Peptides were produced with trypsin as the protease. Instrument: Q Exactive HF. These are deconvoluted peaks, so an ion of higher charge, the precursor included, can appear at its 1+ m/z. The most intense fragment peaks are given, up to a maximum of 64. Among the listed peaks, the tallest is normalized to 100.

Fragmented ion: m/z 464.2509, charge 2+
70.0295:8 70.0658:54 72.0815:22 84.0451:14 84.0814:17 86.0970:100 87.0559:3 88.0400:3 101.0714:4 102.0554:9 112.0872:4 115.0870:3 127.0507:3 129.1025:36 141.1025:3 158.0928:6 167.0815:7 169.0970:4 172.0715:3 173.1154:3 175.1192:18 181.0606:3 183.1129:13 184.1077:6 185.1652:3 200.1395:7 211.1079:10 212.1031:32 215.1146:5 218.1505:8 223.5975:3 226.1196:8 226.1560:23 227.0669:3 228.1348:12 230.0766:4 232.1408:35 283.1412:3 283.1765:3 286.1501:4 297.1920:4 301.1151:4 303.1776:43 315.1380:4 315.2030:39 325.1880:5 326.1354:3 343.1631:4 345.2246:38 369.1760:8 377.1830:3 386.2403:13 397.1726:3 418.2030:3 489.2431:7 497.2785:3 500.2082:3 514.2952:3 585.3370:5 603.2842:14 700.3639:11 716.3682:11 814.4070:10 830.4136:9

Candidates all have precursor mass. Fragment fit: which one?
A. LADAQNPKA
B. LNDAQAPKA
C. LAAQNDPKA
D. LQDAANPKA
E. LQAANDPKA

LNDAQAPKA, option B. How many b and y ions match? 3 for A, 9 for B, 3 for C, 3 for D and 3 for E.

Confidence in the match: probable
Assigned peaks: {"y2": 218.1505, "y3": 315.2030, "y4": 386.2403, "y5": 514.2952, "y6": 585.3370, "y7": 700.3639, "y8": 814.4070, "b2": 228.1348, "b3": 343.1631, "y3-18": 297.1920, "b2-17": 211.1079, "b3-17": 326.1354, "b4-17": 397.1726, "a2": 200.1395, "NDA internal": 301.1151, "immonium P": 70.0658, "immonium Q-17": 84.0451, "immonium K-17": 84.0814, "immonium L/I": 86.0970, "immonium N": 87.0559, "immonium D": 88.0400, "immonium Q": 101.0714}